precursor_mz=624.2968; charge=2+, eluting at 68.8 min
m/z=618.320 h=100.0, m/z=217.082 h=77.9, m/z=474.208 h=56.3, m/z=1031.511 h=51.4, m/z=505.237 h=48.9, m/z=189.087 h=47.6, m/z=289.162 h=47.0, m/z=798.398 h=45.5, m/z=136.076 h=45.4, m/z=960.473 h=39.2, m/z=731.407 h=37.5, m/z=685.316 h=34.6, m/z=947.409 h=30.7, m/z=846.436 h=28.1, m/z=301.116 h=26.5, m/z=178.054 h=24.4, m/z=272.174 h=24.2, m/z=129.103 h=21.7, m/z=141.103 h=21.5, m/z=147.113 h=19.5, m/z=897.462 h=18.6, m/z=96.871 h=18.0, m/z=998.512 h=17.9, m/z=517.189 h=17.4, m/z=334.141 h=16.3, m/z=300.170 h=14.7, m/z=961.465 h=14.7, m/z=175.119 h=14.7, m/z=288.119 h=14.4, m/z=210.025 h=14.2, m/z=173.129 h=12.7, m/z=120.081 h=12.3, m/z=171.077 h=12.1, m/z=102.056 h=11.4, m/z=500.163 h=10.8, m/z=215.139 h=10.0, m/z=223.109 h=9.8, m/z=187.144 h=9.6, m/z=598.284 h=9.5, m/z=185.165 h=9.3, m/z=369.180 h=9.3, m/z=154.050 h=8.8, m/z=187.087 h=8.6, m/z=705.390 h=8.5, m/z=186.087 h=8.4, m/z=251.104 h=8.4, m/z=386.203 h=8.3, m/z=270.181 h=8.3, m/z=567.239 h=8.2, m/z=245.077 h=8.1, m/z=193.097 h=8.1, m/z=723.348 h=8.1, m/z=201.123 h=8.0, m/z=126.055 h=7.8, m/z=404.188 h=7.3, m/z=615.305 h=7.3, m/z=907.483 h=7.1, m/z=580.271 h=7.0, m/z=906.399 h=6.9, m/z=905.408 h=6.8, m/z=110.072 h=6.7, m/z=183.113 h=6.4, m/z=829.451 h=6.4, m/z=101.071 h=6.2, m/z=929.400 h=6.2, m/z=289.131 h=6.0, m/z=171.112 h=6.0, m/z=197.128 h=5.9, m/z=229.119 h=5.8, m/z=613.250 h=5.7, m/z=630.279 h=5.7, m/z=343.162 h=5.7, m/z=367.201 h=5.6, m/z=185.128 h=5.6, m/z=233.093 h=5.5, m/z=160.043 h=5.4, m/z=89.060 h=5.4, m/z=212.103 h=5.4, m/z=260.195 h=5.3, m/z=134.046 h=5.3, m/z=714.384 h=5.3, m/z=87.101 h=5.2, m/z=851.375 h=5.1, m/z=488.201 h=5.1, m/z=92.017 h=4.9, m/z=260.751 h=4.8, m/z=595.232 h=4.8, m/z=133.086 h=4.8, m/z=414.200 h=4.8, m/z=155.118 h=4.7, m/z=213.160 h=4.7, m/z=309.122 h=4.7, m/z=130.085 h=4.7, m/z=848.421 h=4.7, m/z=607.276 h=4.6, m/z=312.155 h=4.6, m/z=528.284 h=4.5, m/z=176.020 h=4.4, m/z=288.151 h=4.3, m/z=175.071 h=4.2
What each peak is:
618.320,y5
217.082,b2
1031.511,y9
505.237,y4
189.087,a2
289.162,y2
960.473,y8
731.407,y6
846.436,y7
301.116,int AND
517.189,b5
175.119,y1
288.119,b3
102.056,imm. E
500.163,b5-NH3
404.188,y3
613.250,b6-NH3
630.279,b6
343.162,int NDI
714.384,y6-NH3
414.200,int ANDI
Candidate peptides:
  SEANDILTDNR	0.99
PTMs: none | Formula: C49H82N16O22 | Cleavages seen: 9 of 10 | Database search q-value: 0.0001 | Protein's organism: Saccharomyces cerevisiae | Order taken from the database: S1-E2

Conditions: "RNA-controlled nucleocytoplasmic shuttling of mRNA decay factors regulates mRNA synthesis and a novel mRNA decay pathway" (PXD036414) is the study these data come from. The sample under study is from Saccharomyces cerevisiae. FLAG-tagged Xrn1 interactome affinity purified from yeast, separated by SDS-PAGE, in-gel trypsin digestion, LC-MS/MS on Q Exactive. Recorded for this sample: treatment: anti-FLAG pull-down (bait Xrn1-FLAG); extract: SDS-PAGE in-gel tryptic digest. Digestion protease: trypsin. Note that the data were acquired on Q Exactive with HCD fragmentation.